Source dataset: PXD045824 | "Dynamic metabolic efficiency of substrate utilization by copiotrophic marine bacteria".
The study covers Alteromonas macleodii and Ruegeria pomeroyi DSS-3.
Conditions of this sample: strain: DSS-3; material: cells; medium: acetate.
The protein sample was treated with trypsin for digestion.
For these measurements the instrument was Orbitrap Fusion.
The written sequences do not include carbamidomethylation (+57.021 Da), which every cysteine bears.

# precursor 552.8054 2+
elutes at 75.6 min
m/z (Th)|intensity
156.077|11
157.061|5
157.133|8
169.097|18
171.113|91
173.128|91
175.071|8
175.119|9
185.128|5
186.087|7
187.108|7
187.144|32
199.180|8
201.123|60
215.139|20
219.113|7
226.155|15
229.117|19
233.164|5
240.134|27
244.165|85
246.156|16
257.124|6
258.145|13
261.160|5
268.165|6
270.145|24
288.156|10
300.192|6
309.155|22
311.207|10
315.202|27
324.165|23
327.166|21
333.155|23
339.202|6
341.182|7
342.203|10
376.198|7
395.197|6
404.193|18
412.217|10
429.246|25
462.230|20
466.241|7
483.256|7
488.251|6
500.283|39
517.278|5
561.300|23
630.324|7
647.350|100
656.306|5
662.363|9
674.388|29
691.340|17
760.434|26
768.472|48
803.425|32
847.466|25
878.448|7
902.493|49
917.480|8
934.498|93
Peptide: AVSSIFANAPK (99%)
Theoretical neutral mass: 1103.5975 Da; Error: -1.1 ppm; Bonds covered: 8 of 10; Organism: Ruegeria pomeroyi; Order not fixed by the main ion series: A1-V2, P10-K11
Marked peaks: {"244.165": "y2", "315.202": "y3", "429.246": "y4", "500.283": "y5", "647.350": "y6", "760.434": "y7", "847.466": "y8", "934.498": "y9", "171.113": "b2", "258.145": "b3", "226.155": "y2-H2O", "412.217": "y4-NH3", "483.256": "y5-NH3", "630.324": "y6-NH3", "917.480": "y9-NH3", "240.134": "b3-H2O", "327.166": "b4-H2O", "157.061": "int(SS-H2O)", "169.097": "int(AP)", "175.071": "int(SS)", "186.087": "int(AN)", "187.108": "int(VS)", "219.113": "int(FA)", "233.164": "int(IF-CO)", "257.124": "int(ANA)", "261.160": "int(IF)", "270.145": "int(SSI-H2O)", "288.156": "int(SSI)", "333.155": "int(FAN)", "404.193": "int(FANA)"}
Looks chimeric with: TVVELVSEAR/2 at m/z 551.81, with y1 175.119, b2 201.123, y2 246.156, b3 300.192, y4 462.230, y5 561.300, y7 803.425, y8 902.493